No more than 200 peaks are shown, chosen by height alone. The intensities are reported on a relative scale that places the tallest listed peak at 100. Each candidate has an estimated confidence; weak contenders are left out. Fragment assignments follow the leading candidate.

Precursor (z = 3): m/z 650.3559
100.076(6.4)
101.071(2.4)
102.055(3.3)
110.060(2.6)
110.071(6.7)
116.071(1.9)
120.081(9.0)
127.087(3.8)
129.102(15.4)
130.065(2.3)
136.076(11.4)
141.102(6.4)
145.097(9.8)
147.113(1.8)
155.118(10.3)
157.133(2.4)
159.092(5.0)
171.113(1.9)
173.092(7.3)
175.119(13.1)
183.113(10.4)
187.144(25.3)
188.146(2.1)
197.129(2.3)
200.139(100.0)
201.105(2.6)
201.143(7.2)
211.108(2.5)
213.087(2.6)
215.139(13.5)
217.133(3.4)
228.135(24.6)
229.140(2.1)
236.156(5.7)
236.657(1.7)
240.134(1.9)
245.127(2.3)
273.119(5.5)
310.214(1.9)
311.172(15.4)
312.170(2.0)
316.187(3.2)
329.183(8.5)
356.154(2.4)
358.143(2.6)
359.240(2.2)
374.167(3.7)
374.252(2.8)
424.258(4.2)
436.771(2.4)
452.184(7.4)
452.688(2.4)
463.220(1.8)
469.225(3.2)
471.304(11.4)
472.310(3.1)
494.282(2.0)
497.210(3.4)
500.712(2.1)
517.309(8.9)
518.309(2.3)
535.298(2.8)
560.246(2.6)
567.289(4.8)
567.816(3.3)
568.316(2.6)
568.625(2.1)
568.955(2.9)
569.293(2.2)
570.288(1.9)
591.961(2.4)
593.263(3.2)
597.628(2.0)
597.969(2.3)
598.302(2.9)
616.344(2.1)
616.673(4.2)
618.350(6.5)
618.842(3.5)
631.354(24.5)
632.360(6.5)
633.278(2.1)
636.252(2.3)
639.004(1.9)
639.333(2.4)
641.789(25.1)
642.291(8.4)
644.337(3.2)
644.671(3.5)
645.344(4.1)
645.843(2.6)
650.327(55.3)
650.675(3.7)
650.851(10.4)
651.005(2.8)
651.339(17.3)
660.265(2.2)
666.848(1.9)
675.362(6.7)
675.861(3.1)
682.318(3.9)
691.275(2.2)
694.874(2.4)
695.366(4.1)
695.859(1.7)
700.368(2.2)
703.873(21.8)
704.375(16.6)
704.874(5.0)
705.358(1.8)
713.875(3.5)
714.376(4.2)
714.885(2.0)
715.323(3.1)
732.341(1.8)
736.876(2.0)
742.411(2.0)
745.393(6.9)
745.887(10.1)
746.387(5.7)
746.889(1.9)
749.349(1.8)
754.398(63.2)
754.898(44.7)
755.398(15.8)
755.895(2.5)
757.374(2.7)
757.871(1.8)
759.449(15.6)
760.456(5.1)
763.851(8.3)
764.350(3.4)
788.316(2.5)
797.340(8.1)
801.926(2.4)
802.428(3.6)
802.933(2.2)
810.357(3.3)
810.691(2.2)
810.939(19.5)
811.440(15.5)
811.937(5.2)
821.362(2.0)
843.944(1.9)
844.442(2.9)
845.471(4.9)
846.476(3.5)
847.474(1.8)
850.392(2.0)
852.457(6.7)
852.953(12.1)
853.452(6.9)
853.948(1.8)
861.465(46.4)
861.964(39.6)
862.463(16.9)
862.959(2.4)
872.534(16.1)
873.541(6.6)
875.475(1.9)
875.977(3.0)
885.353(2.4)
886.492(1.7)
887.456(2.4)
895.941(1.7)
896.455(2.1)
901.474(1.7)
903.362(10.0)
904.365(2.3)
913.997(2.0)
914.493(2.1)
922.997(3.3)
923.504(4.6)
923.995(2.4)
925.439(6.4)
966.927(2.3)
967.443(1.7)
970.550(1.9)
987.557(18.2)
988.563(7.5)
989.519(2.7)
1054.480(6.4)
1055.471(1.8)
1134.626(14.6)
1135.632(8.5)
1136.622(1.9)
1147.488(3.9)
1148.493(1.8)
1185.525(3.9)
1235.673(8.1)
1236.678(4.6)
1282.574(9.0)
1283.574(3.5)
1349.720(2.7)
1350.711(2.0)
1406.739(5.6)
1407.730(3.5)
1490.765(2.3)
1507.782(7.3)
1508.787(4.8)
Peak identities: 175.119 y(1) +R, 359.240 y(3) +AI, 517.309 y(5) +GT, 631.354 y(6) +N, 759.449 y(7) +K, 872.534 y(8) +L, 436.771 y(8)²⁺, 987.557 y(9) +D, 494.282 y(9)²⁺, 1134.626 y(10) +F, 567.816 y(10)²⁺, 1235.673 y(11) +T, 1349.720 y(12) +N, 675.362 y(12)²⁺, 1406.739 y(13) +G, 703.873 y(13)²⁺, 1507.782 y(14) +T, 754.398 y(14)²⁺, 810.939 y(15)²⁺ +I, 861.465 y(16)²⁺ +T, 228.135 b(2) +NI, 329.183 b(3) +T, 714.376 b(7), 745.393 b(14)²⁺, 666.848 y(12)-NH3²⁺, 694.874 y(13)-H2O²⁺, 695.366 y(13)-NH3²⁺, 1490.765 y(14)-NH3, 745.887 y(14)-NH3²⁺, 801.926 y(15)-H2O²⁺, 802.428 y(15)-NH3²⁺, 852.457 y(16)-H2O²⁺, 852.953 y(16)-NH3²⁺, 211.108 b(2)-NH3, 311.172 b(3)-H2O, 424.258 b(4)-H2O, 736.876 b(14)-NH3²⁺, 200.139 a(2), 187.144 internal IT-CO, 197.129 internal IT-H2O, 215.139 internal IT, 273.119 internal TGN, 316.187 internal TIT, 374.167 internal TGNT, 120.081 immonium F, 188.146 internal IT-CO M+1, 201.143 a(2) M+1, 229.140 b(2) M+1, 518.309 y(5) M+1, 568.316 y(10)²⁺ M+1, 632.360 y(6) M+1, 675.861 y(12)²⁺ M+1, 704.375 y(13)²⁺ M+1, 704.874 y(13)²⁺ M+2, 746.387 y(14)-NH3²⁺ M+1, 746.889 y(14)-NH3²⁺ M+2, 754.898 y(14)²⁺ M+1, 755.398 y(14)²⁺ M+2, 755.895 y(14)²⁺ M+3, 760.456 y(7) M+1, 802.933 y(15)-NH3²⁺ M+1, 811.440 y(15)²⁺ M+1, 811.937 y(15)²⁺ M+2, 853.452 y(16)-NH3²⁺ M+1, 853.948 y(16)-NH3²⁺ M+2, 861.964 y(16)²⁺ M+1, 862.463 y(16)²⁺ M+2, 862.959 y(16)²⁺ M+3, 873.541 y(8) M+1, 988.563 y(9) M+1, 1135.632 y(10) M+1, 1236.678 y(11) M+1, 1407.730 y(13) M+1, 1508.787 y(14) M+1
Match: NITITGNTFDLKNGTAIR
P(correct): 0.99
Modified residues: none
Precursor error: +4.1 ppm
Explained intensity: 60%
Cleavages seen: 15 of 17
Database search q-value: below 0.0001
Taxon: Akkermansia muciniphila
Precursor neutral mass: 1948.046 Da
Looks chimeric with: ATPDFHYQDPFPMEKDDTQYR, 4+, precursor 651.04. Ions: 173.092 b(2), 567.289 y(4), 682.318 y(5), 797.340 y(6), 925.439 y(7), 1054.480 y(8), 1185.525 y(9), 1282.574 y(10)

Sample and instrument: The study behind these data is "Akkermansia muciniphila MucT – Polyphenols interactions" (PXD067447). The sample derives from Akkermansia muciniphila ATCC BAA-835. Sample details: strain: MucT (ATCC BAA-835); material: cells; medium: basal medium; treatment: vehicle control; time: 12 h. The protease used was trypsin. Peptides were fragmented with HCD and the spectra were recorded on Orbitrap Exploris 480.